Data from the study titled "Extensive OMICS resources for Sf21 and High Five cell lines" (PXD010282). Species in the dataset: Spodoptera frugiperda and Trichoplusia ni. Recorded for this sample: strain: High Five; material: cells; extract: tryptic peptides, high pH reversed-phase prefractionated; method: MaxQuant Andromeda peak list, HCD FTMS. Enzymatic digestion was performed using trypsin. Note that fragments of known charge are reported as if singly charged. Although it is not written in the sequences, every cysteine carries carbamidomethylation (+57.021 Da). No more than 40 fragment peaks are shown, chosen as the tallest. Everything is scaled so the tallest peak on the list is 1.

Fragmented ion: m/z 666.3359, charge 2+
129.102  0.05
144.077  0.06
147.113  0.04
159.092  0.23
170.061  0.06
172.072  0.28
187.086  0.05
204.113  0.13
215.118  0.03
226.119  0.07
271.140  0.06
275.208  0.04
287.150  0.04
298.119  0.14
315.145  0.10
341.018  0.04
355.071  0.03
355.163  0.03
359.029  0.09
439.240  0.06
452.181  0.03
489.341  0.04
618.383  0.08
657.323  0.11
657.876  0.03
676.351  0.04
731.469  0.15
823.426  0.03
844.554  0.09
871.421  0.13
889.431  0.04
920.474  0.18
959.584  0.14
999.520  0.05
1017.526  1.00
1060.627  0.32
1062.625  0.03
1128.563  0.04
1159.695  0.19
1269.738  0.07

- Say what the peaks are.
  y1-18 129.10, y1 147.11, Imm-W 159.09, internal QP 226.12, a2 287.15, b2-17 298.12, b2 315.15, internal PPFSLD 657.32, y6 676.35, y7 823.43, y8 920.47, y9-18 999.52, y9 1017.53, y10-17 1128.56

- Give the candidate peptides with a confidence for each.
  WQPPFSLDVDK
Conf.: 99%
Not ruled out: nothing close

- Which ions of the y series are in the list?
  y1, y6, y7, y8 and y9.

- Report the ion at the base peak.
  The peak at m/z 1017.526 is assigned to y9, which represents the last 9 residues (PPFSLDVDK), charge 1+.

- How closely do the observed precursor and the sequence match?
  Referenced to the computed m/z of 666.3352, the error is +1.1 ppm.

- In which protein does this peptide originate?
  [histone H3]-trimethyl-L-lysine(4) demethylase (SFRICE_006365, A0A2H1VIC5, Spodoptera frugiperda), residues 63 to 73 (not unique: other genes encoding it, 2).